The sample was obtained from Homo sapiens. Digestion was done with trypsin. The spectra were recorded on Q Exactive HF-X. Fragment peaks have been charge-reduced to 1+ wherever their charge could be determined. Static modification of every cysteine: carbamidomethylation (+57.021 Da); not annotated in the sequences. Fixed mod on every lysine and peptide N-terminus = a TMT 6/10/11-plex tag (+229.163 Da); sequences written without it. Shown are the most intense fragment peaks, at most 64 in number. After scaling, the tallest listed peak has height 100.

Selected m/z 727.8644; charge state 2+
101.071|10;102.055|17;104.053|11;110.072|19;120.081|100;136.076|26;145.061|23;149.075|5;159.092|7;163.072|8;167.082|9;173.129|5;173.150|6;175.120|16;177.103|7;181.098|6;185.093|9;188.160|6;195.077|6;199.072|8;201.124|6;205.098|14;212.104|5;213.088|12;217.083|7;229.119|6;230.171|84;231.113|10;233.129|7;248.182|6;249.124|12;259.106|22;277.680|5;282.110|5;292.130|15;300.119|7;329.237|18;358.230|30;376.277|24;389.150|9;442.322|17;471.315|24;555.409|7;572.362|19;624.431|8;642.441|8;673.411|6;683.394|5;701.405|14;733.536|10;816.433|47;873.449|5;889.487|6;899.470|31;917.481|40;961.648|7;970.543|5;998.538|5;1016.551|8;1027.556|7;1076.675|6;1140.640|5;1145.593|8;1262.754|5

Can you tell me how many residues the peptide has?
Residues: 11.

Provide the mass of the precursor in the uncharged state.
Using (m/z − 1.00728) × 2, the mass is 1453.714 Da.

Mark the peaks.
120.081 [Imm-F] | 230.171 [whole tag] | 816.433 [b5] | 917.481 [b6] | 899.470 [b6-H2O] | 358.230 [b1] | 471.315 [b2] | 145.061 [y2-H2O] | 572.362 [b3] | 102.055 [Imm-E] | 292.130 [y3-H2O] | 701.405 [b4] | 205.098 [int(FG)] | 101.071 [Imm-Q] | 1145.593 [b8] | 163.072 [y2] | 199.072 [int(DT-H2O)] | 1016.551 [b7] | 177.103 [int(FG-CO)] | 217.083 [int(DT)] | 229.119 [int(VE)] | 201.124 [int(TV)] | 889.487 [a6] | 673.411 [a4] | 683.394 [b4-H2O] | 173.129 [int(TV-CO)] | 998.538 [b7-H2O]

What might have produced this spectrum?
{"QITEDTVEFGS": 0.99}

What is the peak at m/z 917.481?
m/z 917.481 is labelled b6, which refers to the first 6 residues (QITEDT), charge 1+.